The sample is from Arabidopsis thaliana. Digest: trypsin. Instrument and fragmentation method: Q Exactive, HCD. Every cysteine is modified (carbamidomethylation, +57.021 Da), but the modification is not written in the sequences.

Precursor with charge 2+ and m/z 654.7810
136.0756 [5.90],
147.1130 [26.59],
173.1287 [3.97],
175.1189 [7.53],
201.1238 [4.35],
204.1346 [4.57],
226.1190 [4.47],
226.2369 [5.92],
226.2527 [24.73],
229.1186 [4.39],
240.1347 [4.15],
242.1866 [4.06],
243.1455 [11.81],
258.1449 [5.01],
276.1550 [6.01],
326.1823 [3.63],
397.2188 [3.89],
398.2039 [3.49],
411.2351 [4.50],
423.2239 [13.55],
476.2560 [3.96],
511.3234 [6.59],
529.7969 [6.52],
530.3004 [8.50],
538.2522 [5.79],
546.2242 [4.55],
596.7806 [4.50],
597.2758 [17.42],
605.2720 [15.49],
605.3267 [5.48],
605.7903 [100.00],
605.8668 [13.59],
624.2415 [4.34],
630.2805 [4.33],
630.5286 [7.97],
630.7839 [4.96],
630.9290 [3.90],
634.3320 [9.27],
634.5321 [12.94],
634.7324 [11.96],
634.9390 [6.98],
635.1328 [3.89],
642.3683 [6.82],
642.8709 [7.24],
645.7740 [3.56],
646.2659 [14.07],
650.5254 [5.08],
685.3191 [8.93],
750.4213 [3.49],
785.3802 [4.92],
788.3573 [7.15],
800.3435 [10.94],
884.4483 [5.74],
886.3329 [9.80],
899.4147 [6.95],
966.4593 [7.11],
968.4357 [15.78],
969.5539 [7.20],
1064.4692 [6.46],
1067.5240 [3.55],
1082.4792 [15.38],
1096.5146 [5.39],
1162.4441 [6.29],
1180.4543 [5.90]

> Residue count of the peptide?
The peptide is 10 residues long.

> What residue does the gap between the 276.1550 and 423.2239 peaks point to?
Peak-to-peak difference 147.0689; matches phenylalanine (F), residue mass 147.0684.

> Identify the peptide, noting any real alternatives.
KNS(ph)VDFDFEK
Conf.: 99%

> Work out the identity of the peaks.
147.1130  y1
276.1550  y2
423.2239  y3
538.2522  y4
685.3191  y5
800.3435  y6
899.4147  y7
1180.4543  y9
243.1455  b2
624.2415  b5
886.3329  b7
1162.4441  b9
258.1449  y2-H2O
968.4357  y8-H3PO4
1082.4792  y9-H3PO4
226.1190  b2-NH3
411.2351  b4-H3PO4
788.3573  b7-H3PO4
1064.4692  b9-H3PO4
605.7903  precursor-H3PO4++
645.7740  precursor-H2O++
646.2659  precursor-NH3++

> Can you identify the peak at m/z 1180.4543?
The peak at m/z 1180.4543 is assigned to y9, which represents the last 9 residues (NSVDFDFEK), charge 1+.